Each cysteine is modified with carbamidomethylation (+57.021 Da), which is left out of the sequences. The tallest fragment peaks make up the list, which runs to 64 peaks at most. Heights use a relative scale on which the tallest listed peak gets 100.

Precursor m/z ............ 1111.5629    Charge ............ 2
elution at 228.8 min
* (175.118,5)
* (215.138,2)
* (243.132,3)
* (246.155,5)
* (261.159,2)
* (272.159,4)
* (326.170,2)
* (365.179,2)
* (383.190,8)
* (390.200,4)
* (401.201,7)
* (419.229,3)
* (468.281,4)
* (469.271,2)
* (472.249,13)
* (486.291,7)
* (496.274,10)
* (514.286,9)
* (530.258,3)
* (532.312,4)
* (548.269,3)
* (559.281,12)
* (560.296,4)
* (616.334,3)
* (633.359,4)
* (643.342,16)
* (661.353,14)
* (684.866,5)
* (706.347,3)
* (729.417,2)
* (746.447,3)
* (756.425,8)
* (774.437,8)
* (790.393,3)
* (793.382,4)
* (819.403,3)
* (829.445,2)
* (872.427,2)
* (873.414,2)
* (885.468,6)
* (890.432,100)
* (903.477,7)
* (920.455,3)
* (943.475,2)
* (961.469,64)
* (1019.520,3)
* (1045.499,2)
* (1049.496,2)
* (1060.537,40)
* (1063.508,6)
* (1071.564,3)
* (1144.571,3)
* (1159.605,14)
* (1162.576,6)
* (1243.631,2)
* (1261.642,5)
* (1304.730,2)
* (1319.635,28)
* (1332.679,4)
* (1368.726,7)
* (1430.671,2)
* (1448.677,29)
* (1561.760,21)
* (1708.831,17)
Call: ELTGLFLECVVAPSFSPEAR
Confidence in the match: 99%
Not ruled out: nothing close
PTMs: only the fixed ones | Molecular formula: C100H156N24O31S | Precursor error: +1.1 ppm | Cleavages seen: 16 of 19 | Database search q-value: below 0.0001 | Neutral mass: 2221.111 Da
Interpreted peaks:
* (175.118,5) "y1"
* (215.138,2) "a2"
* (243.132,3) "b2"
* (246.155,5) "y2"
* (261.159,2) "LF internal"
* (272.159,4) "LTG internal"
* (326.170,2) "b3-H2O"
* (365.179,2) "unknown"
* (383.190,8) "b4-H2O"
* (390.200,4) "FLE internal"
* (401.201,7) "b4"
* (419.229,3) "TGLF internal"
* (468.281,4) "unknown"
* (469.271,2) "unknown"
* (472.249,13) "y4"
* (486.291,7) "a5"
* (496.274,10) "b5-H2O"
* (514.286,9) "b5"
* (530.258,3) "unknown"
* (532.312,4) "unknown"
* (548.269,3) "unknown"
* (559.281,12) "y5"
* (560.296,4) "unknown"
* (616.334,3) "unknown"
* (633.359,4) "a6"
* (643.342,16) "b6-H2O"
* (661.353,14) "b6"
* (684.866,5) "unknown"
* (706.347,3) "y6"
* (729.417,2) "unknown"
* (746.447,3) "unknown"
* (756.425,8) "b7-H2O"
* (774.437,8) "b7"
* (790.393,3) "unknown"
* (793.382,4) "y7"
* (819.403,3) "unknown"
* (829.445,2) "unknown"
* (872.427,2) "y8-H2O"
* (873.414,2) "unknown"
* (885.468,6) "b8-H2O"
* (890.432,100) "y8"
* (903.477,7) "b8"
* (920.455,3) "unknown"
* (943.475,2) "unknown"
* (961.469,64) "y9"
* (1019.520,3) "unknown"
* (1045.499,2) "b9-H2O"
* (1049.496,2) "unknown"
* (1060.537,40) "y10"
* (1063.508,6) "b9"
* (1071.564,3) "unknown"
* (1144.571,3) "b10-H2O"
* (1159.605,14) "y11"
* (1162.576,6) "b10"
* (1243.631,2) "b11-H2O"
* (1261.642,5) "b11"
* (1304.730,2) "unknown"
* (1319.635,28) "y12"
* (1332.679,4) "b12"
* (1368.726,7) "unknown"
* (1430.671,2) "y13-H2O"
* (1448.677,29) "y13"
* (1561.760,21) "y14"
* (1708.831,17) "y15"

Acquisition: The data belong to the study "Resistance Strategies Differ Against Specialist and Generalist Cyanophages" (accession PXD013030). Conditions of this sample: organism: Synechococcus; treatment: cyanophage infection. The proteins underwent trypsin digestion. Data were collected with HCD fragmentation on Q Exactive.